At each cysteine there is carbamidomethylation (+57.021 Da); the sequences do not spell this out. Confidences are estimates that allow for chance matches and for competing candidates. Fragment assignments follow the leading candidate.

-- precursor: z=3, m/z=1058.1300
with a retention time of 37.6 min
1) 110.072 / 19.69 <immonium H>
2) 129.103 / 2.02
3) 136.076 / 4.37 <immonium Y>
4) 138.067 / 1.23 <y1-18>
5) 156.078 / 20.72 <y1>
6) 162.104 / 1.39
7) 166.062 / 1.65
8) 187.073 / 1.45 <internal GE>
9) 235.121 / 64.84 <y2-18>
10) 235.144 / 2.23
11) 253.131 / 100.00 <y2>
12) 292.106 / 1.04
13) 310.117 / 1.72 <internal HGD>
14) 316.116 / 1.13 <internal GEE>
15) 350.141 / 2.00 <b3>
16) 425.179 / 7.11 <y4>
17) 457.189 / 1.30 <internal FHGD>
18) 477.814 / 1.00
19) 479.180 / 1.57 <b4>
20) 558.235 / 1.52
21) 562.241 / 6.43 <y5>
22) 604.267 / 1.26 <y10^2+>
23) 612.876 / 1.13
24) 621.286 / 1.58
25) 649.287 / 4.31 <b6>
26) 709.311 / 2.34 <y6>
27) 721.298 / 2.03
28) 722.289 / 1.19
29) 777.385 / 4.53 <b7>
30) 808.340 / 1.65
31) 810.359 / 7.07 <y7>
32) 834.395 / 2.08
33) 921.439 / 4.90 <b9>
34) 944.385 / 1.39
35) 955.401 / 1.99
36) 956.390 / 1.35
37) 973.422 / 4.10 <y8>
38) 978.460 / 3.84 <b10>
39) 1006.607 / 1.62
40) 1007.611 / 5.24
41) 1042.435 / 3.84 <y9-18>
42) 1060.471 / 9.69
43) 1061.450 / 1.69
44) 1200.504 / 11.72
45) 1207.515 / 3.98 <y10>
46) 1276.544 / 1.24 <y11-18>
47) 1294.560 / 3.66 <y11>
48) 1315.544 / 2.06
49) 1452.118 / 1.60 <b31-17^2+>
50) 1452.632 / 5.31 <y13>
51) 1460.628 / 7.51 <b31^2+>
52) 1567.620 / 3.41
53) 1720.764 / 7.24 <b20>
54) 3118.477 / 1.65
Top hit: YGEEGLKGSGPSGGSGGGAN[Deamidated]GTSFSYTFHGDPH (0.99)
Mods: deamidation on N20; Theoretical neutral mass: 3171.3442 Da; Precursor error: +7.5 ppm; Share of listed intensity explained: 83%; Species: Homo sapiens; Observed mass: 3171.368 Da

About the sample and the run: The origin of the sample is Homo sapiens. Ions fragmented via HCD.